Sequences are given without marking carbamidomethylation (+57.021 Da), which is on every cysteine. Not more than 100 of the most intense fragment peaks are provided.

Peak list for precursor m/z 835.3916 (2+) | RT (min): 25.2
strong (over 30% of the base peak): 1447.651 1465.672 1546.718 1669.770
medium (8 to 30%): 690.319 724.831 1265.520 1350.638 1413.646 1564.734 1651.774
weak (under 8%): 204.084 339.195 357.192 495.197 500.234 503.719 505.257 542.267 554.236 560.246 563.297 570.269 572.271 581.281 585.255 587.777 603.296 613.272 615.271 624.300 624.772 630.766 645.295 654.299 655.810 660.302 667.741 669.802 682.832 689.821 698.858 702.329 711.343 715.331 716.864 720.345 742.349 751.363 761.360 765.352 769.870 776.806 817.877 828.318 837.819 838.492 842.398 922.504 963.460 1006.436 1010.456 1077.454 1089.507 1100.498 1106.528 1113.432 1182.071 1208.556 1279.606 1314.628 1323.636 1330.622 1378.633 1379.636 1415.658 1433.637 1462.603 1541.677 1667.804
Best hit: AGPMNVHPDSTTGISVS
Confidence: secure
PTMs: none
Theoretical neutral mass: 1668.7777 Da
Matched intensity: 66%
Protein's organism: Periconia digitata
Measured neutral mass: 1668.769 Da
Peaks accounted for:
ion	m/z
b10(2+)	503.719
b11(2+)	554.236
y6	563.297
b6	570.269
b13-NH3(2+)	624.772
b14(2+)	689.821
b15-NH3(2+)	724.831
y10	963.460
b10	1006.436
a14	1350.638
b14	1378.633
b14 iso1	1379.636
b15-H2O	1447.651
b15	1465.672
b16-H2O	1546.718
b16	1564.734
parent	1669.770

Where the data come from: The material is from Periconia digitata. Sample conditions: strain: Y3 (CNCM I-4278); material: mycelium. The proteins had been digested by trypsin. Spectra were acquired on timsTOF Pro.